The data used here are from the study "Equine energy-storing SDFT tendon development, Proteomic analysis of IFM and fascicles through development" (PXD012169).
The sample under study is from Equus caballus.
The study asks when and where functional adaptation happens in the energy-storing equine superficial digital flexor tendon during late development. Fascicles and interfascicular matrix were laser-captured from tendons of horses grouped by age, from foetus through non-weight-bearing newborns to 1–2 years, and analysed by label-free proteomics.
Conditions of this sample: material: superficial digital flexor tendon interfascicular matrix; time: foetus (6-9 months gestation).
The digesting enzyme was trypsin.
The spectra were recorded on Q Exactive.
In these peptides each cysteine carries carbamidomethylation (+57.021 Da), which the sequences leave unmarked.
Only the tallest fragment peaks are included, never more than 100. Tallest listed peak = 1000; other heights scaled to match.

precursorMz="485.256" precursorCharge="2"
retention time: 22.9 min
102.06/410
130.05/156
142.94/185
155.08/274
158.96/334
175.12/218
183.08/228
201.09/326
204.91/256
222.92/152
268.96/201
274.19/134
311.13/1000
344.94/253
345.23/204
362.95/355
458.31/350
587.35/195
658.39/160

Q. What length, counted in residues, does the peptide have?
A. Number of residues: 9.

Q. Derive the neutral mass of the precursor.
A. Neutral mass = 2 × (m/z − 1.00728) = 968.497 Da.

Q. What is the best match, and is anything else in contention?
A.
1. (-17.03)-QAEAELAVR, 99%

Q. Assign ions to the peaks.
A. 102.06 (imm(E)), 155.08 (a2), 175.12 (y1), 183.08 (b2), 274.19 (y2), 345.23 (y3), 458.31 (y4), 587.35 (y5), 658.39 (y6)

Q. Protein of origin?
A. Plectin (PLEC, A0A9L0RSR0), residues 1742 to 1750.

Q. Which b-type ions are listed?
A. b2.